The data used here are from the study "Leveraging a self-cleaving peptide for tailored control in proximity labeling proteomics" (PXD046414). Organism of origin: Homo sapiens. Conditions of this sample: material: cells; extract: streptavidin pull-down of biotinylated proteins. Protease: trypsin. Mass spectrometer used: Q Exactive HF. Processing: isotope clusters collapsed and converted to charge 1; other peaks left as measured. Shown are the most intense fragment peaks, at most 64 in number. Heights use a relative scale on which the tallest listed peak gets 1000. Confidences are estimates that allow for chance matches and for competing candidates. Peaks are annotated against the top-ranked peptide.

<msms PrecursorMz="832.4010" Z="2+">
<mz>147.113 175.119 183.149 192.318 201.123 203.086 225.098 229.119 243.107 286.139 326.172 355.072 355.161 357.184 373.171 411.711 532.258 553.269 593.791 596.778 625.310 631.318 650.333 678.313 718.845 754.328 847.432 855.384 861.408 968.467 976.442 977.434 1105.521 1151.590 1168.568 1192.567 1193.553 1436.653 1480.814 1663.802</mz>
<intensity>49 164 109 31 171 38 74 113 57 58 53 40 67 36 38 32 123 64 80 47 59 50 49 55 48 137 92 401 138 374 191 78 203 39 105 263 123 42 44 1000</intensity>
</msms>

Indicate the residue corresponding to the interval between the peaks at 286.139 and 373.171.
The residue matching the gap of 87.032 is serine (S), residue mass 87.032.

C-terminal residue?
Arginine, i.e. R.

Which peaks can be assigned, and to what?
175.119 (y1 +R), 754.328 (y6), 855.384 (y7 +T), 968.467 (y8 +L), 1105.521 (y9 +H), 553.269 (y9^2), 1192.567 (y10 +S), 596.778 (y10^2), 229.119 (b2 +DL), 286.139 (b3 +G), 373.171 (b4 +S), 355.161 (b4-H2O), 678.313 (b7-H2O), 201.123 (a2), 225.098 (internal SH)

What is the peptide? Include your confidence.
- DLGSVSHLTGYETER (confidence 0.99)

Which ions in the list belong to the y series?
y1, y6, y7, y8, y9 and y10.

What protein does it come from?
Ubiquinone biosynthesis monooxygenase COQ6, mitochondrial (COQ6, Q9Y2Z9), residues 402 to 416.

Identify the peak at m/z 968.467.
The identity of the m/z 968.467 peak is y8: the last 8 residues (LTGYETER), charge 1+.

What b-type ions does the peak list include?
b2, b3 and b4.